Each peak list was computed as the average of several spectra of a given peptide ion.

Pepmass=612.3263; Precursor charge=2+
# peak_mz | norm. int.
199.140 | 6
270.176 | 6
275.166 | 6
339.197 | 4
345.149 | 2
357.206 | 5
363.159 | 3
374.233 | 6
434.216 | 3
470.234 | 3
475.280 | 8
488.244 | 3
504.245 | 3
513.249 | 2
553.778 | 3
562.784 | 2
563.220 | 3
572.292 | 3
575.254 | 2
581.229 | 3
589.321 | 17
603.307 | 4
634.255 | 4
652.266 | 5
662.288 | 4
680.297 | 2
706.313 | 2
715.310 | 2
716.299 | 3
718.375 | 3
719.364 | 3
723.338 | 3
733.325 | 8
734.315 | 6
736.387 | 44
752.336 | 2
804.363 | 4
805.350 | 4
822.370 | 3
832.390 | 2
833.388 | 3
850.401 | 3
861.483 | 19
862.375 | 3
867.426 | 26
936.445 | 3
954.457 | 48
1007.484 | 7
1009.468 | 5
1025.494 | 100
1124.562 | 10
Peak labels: y3 275.166, y4 374.233, y5 475.280, y6 589.321, y7 736.387, y8 867.426, y8(2+) 434.216, y9 954.457, y10 1025.494, y10(2+) 513.249, y11 1124.562, y11(2+) 562.784, b2 199.140, b3 270.176, b4 357.206, b5 488.244, b8 850.401, y6-NH3 572.292, y7-H2O 718.375, y7-NH3 719.364, y9-H2O 936.445, y10-H2O 1007.484, y10-H2O(2+) 504.245, y11-H2O(2+) 553.778, b4-H2O 339.197, b5-H2O 470.234, b8-H2O 832.390, precursor-H2O(2+) 603.307, int(FNT-H2O) 345.149, int(FNT) 363.159
Likeliest peptide: VVASMFNTVAGK
Reliability: 99%
Modified residues: none
Monoisotopic mass: 1222.6380 Da
Intensity explained: 78%
Residues whose order the peaks leave open: A10-K12

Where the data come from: Biological source: Zea mays. Precursor fragmentation: CID.